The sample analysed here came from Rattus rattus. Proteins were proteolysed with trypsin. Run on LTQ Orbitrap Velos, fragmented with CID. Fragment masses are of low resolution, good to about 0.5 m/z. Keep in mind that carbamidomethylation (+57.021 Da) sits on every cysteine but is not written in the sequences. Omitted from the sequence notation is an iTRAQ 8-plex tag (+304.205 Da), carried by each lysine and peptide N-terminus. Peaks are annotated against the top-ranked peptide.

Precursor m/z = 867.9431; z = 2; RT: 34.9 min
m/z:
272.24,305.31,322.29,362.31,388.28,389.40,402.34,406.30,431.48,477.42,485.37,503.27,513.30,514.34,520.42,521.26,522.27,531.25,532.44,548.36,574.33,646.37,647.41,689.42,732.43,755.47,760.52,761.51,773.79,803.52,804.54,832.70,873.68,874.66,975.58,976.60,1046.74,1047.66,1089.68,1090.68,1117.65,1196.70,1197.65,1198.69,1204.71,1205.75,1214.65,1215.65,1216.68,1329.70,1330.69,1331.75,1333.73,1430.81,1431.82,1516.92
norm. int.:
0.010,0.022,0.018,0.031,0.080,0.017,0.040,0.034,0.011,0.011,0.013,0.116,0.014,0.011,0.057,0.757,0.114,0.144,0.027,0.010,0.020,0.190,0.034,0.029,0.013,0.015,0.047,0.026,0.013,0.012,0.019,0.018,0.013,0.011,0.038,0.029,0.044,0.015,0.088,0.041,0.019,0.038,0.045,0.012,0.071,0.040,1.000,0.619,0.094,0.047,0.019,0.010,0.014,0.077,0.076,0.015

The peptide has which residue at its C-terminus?
R = arginine.

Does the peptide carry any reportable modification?
Modifications to report: none.

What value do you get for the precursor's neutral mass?
Taking the proton mass 1.00728 off the m/z and then multiplying by 2 gives 1733.872 Da.

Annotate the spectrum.
y11: 1214.65
b2: 521.26
y11 M+1: 1215.65
y5: 646.37
y4: 531.25
b2-H2O: 503.27
b2 M+1: 522.27
b8: 1089.68
b9: 1204.71
b5: 760.52
y12: 1329.70
y11-NH3: 1197.65
y9: 1046.74
b8 M+1: 1090.68
y3: 402.34
b9 M+1: 1205.75
y8: 975.58
y11-H2O: 1196.70
b1: 406.30
y5 M+1: 647.41
b4: 689.42
y8 M+1: 976.60
y4 M+1: 532.44
y12 M+1: 1330.69
y9 M+1: 1047.66
b10: 1333.73
y11-NH3 M+1: 1198.69

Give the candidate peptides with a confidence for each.
TDPAALTDDEINR - 99%